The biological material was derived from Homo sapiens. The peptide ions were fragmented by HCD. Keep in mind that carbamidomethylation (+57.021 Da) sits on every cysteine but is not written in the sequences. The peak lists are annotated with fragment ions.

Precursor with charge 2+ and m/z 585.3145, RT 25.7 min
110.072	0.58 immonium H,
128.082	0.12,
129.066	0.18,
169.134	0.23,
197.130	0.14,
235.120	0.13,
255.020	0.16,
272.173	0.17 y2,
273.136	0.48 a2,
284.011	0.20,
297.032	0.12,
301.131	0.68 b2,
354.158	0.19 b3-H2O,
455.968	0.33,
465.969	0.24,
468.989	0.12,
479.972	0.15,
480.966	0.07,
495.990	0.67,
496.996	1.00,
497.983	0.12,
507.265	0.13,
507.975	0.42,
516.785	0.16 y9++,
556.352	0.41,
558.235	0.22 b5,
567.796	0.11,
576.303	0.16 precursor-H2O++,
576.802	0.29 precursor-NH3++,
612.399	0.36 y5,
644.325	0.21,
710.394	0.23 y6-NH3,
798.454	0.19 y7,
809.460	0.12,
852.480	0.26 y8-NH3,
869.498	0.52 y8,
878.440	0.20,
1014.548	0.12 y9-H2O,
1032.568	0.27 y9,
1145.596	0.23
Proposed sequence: HYAADAIRPR
ID confidence: secure
Could also be: nothing close
PTMs: none | Formula: C51H80N18O14 | Calculated monoisotopic mass: 1168.6101 Da | Mass error: +3.7 ppm | Matched intensity: 45% | Cleavages seen: 5 of 9 | Taxon: Homo sapiens | Measured neutral mass: 1168.614 Da | Order not fixed by the main ion series: A4-D5, A6-R8, P9-R10